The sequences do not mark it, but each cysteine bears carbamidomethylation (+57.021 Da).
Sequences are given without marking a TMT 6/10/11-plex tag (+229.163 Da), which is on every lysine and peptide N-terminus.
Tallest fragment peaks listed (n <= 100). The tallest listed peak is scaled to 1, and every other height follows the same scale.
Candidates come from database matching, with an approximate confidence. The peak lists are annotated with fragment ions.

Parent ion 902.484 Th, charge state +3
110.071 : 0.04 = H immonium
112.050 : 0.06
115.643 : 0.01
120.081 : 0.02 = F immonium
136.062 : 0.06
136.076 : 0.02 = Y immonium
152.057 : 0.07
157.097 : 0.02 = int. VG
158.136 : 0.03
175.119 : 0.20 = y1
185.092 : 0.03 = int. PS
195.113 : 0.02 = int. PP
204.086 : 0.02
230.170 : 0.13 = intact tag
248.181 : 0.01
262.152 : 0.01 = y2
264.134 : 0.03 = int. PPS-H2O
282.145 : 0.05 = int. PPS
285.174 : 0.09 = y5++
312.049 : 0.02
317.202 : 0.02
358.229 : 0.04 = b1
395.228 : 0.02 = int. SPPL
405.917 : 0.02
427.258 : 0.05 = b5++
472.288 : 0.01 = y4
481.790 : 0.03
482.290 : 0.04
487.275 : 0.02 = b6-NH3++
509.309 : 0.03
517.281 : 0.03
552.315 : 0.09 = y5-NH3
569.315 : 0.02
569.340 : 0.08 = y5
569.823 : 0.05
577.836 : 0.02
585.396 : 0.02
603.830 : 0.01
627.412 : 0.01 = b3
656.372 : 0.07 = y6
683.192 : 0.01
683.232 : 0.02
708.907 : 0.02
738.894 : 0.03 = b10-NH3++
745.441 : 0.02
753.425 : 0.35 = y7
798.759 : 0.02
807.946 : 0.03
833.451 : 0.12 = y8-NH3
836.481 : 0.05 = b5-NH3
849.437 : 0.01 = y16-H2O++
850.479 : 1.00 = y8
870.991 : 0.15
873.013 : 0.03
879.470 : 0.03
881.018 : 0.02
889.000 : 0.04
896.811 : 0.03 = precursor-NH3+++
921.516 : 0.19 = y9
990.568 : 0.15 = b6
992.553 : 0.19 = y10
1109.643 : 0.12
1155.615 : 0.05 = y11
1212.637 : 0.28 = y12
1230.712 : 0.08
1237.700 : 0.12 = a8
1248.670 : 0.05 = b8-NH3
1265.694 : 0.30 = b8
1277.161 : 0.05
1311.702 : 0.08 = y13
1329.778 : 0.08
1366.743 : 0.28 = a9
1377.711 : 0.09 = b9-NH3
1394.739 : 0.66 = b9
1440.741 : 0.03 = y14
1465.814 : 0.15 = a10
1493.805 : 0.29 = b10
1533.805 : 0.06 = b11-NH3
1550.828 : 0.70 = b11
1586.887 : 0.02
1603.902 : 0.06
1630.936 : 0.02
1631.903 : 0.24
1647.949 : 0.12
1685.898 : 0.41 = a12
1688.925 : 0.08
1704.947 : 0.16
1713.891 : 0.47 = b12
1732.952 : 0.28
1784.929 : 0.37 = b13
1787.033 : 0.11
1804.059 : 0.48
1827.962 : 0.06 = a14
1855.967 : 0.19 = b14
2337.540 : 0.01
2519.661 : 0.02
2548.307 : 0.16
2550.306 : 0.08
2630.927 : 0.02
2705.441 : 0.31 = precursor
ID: QLRPEHFQEVGYAAPPSPPLSR
P(correct): 99%
Lower-ranked matches: nothing close
Mods: only the fixed ones
Share of listed intensity explained: 72%
Backbone bonds with an ion: 17 of 21
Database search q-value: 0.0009
From protein: Extracellular matrix protein 1 (ECM1, Q16610)
Species: Homo sapiens
Residues the ladder does not order: L2-R3, P4-E5, F7-Q8, P19-L20

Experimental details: Sample from Homo sapiens. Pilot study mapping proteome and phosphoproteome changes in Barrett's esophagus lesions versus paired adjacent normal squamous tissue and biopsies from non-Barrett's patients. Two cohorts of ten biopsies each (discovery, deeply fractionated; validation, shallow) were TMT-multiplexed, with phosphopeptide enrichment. Conditions of this sample: material: esophageal biopsy; multiplexed: Barrett's esophagus, paired adjacent normal and non-Barrett's control biopsies. Proteolytic enzyme: trypsin. The measurements were made on Q Exactive HF-X. Where isotope peaks gave a fragment's charge, it was converted to its singly charged m/z.